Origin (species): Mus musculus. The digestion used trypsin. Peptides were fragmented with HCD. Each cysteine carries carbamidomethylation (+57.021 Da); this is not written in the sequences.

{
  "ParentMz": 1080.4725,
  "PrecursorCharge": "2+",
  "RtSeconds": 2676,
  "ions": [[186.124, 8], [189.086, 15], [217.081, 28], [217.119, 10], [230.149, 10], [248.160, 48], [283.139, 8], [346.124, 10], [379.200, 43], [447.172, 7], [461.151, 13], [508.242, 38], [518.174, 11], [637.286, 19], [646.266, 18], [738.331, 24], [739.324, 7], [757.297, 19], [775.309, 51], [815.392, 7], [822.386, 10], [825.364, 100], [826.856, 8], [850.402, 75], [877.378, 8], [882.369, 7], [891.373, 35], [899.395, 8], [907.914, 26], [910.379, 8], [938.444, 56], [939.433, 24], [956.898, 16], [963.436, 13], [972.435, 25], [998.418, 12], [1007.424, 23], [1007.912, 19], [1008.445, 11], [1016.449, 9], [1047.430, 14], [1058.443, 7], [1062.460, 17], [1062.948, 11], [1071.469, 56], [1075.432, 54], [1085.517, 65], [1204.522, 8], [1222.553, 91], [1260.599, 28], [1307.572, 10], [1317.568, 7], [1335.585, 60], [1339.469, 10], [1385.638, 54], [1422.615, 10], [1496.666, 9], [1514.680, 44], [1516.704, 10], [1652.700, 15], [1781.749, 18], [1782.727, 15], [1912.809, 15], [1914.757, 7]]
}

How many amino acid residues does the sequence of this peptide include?
Peptide length = 18 residues.

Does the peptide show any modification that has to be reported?
No.

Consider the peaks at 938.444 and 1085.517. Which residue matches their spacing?
Peak-to-peak difference 147.073; matches phenylalanine (F), residue mass 147.068.

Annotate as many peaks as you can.
248.160	y2
379.200	y3
508.242	y4
637.286	y5
738.331	y6
825.364	y7
938.444	y8
1085.517	y9
1385.638	y11
1514.680	y12
850.402	y14++
907.914	y15++
972.435	y16++
217.081	b2
346.124	b3
461.151	b4
518.174	b5
646.266	b6
775.309	b7
1075.432	b9
1335.585	b11
1422.615	b12
1652.700	b14
826.856	b14++
1781.749	b15
891.373	b15++
956.898	b16++
1007.424	b17++
230.149	y2-H2O
1496.666	y12-H2O
899.395	y15-NH3++
963.436	y16-H2O++
757.297	b7-H2O
1317.568	b11-H2O
882.369	b15-H2O++
998.418	b17-H2O++
189.086	a2
1047.430	a9
1071.469	p-H2O++
186.124	int(GK)
447.172	int(STEE)

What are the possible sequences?
SEEDGKEYHFISTEEMTK (99%)

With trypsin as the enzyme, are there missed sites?
1; cleavage was missed after K6.

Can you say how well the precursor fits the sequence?
m/z (calc) = 1080.4755; error = -2.8 ppm.

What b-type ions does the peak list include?
b2, b3, b4, b5, b6, b7, b9, b11, b12, b14, b15, b16 and b17.

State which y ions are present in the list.
y2, y3, y4, y5, y6, y7, y8, y9, y11, y12, y14, y15 and y16.